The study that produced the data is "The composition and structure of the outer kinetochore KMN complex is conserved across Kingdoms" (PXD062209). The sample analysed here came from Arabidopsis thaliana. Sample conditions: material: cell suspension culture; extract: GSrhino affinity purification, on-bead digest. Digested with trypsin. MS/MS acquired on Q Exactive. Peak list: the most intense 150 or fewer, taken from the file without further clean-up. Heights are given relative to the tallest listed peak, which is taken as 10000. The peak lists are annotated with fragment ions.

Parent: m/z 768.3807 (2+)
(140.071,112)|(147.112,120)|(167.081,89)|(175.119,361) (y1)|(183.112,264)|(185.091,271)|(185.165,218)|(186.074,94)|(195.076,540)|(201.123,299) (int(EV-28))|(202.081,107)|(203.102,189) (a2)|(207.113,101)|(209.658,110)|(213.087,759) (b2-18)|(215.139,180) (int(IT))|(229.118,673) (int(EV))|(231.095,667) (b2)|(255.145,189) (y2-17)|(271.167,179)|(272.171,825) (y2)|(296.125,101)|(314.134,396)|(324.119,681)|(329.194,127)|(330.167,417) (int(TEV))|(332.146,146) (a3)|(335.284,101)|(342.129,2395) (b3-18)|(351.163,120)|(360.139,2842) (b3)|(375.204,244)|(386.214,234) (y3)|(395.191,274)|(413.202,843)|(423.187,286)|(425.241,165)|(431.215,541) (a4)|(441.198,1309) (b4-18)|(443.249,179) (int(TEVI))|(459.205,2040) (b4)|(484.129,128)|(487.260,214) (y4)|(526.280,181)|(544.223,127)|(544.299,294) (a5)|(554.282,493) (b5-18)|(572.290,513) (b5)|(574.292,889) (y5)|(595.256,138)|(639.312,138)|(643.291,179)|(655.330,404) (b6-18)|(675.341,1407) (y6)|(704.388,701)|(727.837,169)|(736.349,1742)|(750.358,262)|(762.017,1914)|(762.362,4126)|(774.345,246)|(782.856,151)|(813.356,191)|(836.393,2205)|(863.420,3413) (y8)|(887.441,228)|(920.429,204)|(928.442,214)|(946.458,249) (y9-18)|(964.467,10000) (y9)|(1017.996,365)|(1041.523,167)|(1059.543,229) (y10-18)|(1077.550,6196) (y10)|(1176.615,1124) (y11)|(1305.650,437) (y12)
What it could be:
- ETEVITTSTSTNPR [high]
Modifications: none | Theoretical neutral mass: 1534.7475 Da | Precursor mass error: -0.4 ppm | Matched intensity: 67% | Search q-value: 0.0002 | Observed mass: 1534.747 Da | Order not fixed by the main ion series: E1-T2, T7-S8